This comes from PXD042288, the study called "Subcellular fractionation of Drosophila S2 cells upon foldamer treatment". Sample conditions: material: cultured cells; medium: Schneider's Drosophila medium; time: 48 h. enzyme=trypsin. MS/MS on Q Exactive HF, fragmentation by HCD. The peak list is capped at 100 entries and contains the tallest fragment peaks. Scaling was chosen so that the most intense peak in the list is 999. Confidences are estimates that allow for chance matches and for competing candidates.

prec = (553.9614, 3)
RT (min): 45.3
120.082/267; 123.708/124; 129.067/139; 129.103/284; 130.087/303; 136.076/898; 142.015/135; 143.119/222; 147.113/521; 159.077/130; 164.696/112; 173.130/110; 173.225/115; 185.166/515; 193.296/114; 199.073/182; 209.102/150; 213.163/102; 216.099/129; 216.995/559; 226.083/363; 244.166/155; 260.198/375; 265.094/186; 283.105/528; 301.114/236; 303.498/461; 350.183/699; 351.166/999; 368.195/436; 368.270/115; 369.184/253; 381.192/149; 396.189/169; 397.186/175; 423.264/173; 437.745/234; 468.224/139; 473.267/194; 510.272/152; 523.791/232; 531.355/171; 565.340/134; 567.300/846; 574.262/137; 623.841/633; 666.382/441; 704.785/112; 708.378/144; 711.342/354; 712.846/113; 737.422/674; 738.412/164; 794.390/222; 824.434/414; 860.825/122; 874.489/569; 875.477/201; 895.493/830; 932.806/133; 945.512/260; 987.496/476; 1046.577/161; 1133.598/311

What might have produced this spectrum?
ENGIISTAHATAAYLK
Probability: 0.99

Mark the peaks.
147.113 y1
260.198 y2
423.264 y3
565.340 y5
666.382 y6
737.422 y7
874.489 y8
437.745 y8²⁺
945.512 y9
473.267 y9²⁺
1046.577 y10
523.791 y10²⁺
1133.598 y11
567.300 y11²⁺
623.841 y12²⁺
301.114 b3
129.103 y1-H2O
130.087 y1-NH3
226.083 b2-H2O
283.105 b3-H2O
396.189 b4-H2O
216.099 a2
209.102 internal AH
381.192 internal TAHA
397.186 internal STAH
136.076 imm. Y

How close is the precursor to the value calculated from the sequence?
The m/z calculates to 553.9615, so the error is -0.2 ppm.

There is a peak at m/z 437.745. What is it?
The annotation at m/z 437.745 is y8²⁺, which stands for the last 8 residues (HATAAYLK), charge 2+.